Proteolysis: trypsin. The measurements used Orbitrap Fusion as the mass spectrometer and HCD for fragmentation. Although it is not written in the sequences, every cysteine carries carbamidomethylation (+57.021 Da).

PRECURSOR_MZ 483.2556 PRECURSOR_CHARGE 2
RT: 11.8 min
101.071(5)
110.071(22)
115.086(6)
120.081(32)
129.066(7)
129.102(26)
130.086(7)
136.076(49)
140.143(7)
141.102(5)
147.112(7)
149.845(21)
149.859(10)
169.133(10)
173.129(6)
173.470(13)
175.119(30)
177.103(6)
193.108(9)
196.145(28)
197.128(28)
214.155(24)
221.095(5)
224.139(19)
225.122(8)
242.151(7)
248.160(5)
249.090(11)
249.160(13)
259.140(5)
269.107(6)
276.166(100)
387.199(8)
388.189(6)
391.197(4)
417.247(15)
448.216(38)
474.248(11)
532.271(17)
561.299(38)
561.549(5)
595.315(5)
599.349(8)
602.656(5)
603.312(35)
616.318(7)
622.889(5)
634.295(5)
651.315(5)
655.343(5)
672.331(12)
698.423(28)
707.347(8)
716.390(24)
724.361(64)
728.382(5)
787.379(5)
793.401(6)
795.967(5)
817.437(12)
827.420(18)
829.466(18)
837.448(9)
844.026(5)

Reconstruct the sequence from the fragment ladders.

The precursor ion (m/z 483.2556, charge 2+) has a neutral mass of 964.497 Da.

We read the y series from the C-terminus, starting from water plus a proton (19.018):
y1 175.119: +156.101 = R
y2 276.166: +101.047 = T
y3 391.197: +115.031 = D
y4 448.216: +57.019 = G
y5 561.299: +113.083 = L/I
y6 724.361: +163.062 = Y
y7 837.448: +113.087 = L/I
Delta mass, final y ion to intact peptide (MH+): 128.06 = Q

matched_peptide = QLYIGDTR; calculated_mass = 964.498 Da. The masses do not tell L from I, so that choice is not read from the ladders.

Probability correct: 0.99
Fragment assignments: a1 101.07, Imm-Y 136.08, y1 175.12, a2 214.16, b2-H2O 224.14, b2-NH3 225.12, b2 242.15, y2-NH3 259.14, y2 276.17, b3-H2O 387.20, b3-NH3 388.19, y3 391.20, y4 448.22, p-H2O^2+ 474.25, y5 561.30, b6-H2O 672.33, y6 724.36, y7 837.45